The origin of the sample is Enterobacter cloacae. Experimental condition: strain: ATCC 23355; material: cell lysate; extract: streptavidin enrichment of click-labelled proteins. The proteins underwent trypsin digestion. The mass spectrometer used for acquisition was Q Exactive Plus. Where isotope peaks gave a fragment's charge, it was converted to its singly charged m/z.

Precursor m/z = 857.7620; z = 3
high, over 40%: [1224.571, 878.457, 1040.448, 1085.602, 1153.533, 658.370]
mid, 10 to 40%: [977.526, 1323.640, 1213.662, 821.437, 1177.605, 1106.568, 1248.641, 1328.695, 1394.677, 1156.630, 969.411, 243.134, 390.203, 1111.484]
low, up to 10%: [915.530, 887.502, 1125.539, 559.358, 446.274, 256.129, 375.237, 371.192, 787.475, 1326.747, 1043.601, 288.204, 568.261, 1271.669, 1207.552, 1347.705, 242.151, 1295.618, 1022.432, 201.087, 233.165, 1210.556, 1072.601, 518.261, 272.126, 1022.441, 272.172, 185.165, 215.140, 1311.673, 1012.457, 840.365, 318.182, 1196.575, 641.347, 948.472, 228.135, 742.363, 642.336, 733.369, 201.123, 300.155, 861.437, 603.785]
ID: SGIAHNMEEALAVAAEVGYPC[+57.0215]IIR, probability 99%
Modifications: carbamidomethylation on C21; Calculated monoisotopic mass: 2570.2621 Da; Mass error: +0.8 ppm; Matched intensity: 70%; Backbone bonds with an ion: 13 of 23; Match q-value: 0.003; Measured neutral mass: 2570.264 Da; Order taken from the database: S1-E8, P20-I22, I23-R24
Assignments: {"int(EA)": 201.087, "int(GIA)": 242.151, "int(AAE)": 272.126, "y2": 288.204, "int(AEV)": 300.155, "int(VAAE)": 371.192, "b11-18(2+)": 568.261, "b12-18(2+)": 603.785, "y5-17": 641.347, "y5": 658.370, "y6": 821.437, "b8": 840.365, "y7-17": 861.437, "y7": 878.457, "b9": 969.411, "y8": 977.526, "a10": 1012.457, "b10-18": 1022.432, "b10": 1040.448, "y9": 1106.568, "a11": 1125.539, "b11": 1153.533, "y10": 1177.605, "a12": 1196.575, "b12-17": 1207.552, "b12": 1224.571, "y11": 1248.641, "b13": 1323.640, "y12": 1347.705, "b14": 1394.677}